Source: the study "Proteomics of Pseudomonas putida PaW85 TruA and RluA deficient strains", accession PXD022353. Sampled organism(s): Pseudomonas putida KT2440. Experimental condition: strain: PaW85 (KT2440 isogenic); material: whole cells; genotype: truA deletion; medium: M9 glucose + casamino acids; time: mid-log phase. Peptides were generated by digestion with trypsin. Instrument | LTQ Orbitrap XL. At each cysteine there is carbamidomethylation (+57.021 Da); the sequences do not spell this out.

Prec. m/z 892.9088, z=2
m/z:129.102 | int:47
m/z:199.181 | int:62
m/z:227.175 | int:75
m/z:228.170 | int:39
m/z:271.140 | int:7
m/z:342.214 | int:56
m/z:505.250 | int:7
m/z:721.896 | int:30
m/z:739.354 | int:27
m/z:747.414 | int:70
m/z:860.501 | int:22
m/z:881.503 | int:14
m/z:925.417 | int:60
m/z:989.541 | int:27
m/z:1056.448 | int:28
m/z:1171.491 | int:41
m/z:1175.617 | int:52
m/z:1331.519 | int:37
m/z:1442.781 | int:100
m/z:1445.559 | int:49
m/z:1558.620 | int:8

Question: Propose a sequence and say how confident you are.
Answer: LLLNCDMGESFGSWR
ID confidence: 99%
Could also be: -

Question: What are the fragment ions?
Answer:
a2	199.181
b2	227.175
y4	505.250
y6	739.354
y8	925.417
y9	1056.448
y10	1171.491
y11	1331.519
y12	1445.559
y13	1558.620
Likely interfering peptide: VKNPGLWELPFGVTAR (2+, m/z 892.50): b2 228.170, b3 342.214, y7 747.414, y8 860.501, y9 989.541, y10 1175.617, y13 1442.781